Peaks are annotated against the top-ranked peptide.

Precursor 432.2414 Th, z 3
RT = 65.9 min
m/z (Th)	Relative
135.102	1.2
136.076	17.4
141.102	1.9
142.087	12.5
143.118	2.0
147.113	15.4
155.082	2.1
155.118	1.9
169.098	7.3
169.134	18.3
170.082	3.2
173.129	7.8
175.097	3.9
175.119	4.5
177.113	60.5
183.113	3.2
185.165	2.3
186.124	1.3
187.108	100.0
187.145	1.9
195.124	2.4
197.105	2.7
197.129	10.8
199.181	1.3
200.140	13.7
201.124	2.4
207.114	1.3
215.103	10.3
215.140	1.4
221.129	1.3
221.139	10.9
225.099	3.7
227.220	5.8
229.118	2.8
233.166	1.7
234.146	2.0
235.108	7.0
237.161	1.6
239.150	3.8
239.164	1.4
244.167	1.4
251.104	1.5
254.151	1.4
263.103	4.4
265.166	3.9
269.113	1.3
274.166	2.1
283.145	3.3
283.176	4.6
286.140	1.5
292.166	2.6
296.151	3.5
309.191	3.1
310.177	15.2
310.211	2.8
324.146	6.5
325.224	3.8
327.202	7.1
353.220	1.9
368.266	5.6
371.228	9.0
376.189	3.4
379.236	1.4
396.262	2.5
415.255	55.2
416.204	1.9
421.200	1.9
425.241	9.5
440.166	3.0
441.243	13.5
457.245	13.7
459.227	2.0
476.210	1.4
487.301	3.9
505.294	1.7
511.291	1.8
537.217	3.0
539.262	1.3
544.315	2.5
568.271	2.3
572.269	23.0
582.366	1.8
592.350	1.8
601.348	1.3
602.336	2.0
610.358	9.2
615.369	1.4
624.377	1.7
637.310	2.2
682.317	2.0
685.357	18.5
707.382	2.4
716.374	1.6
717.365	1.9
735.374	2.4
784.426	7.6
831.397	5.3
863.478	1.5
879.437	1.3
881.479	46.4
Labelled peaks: 147.113: y1 +K, 310.177: y2 +Y, 457.245: y3 +F, 572.269: y4 +D, 685.357: y5 +I, 784.426: y6 +V, 881.479: y7 +P, 441.243: y7^2, 505.294: y8^2 +K, 215.103: b2 +DV, 286.140: b3 +A, 511.291: b5 +KP, 610.358: b6 +V, 292.166: y2-H2O, 592.350: b6-H2O, 353.220: b7-H2O^2, 187.108: a2, 582.366: a6, 169.134: internal-PV-CO, 197.129: internal-PV, 200.140: internal-AK, 201.124: internal-ID-CO, 229.118: internal-ID, 235.108: internal-DF-CO, 263.103: internal-DF, 310.211: internal-PVI, 325.224: internal-KPV, 376.189: internal-IDF, 396.262: internal-VAKP, 425.241: internal-PVID, 735.374: internal-PVIDFY, 136.076: imm Y
Call: DVAKPVIDFYK (prob. 99%)
Modified residues: none
Chemical formula: C62H95N13O17
Mass error: +4.2 ppm
Bonds covered: 9 of 10
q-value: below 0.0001
Protein match: Adenylate kinase 4, mitochondrial (ak4, Q6NUY0)
Location: 175-185
Observed mass: 1293.702 Da

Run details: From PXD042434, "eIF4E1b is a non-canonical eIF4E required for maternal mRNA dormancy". Sample from Danio rerio. The protease used was trypsin. MS/MS fragmentation: HCD.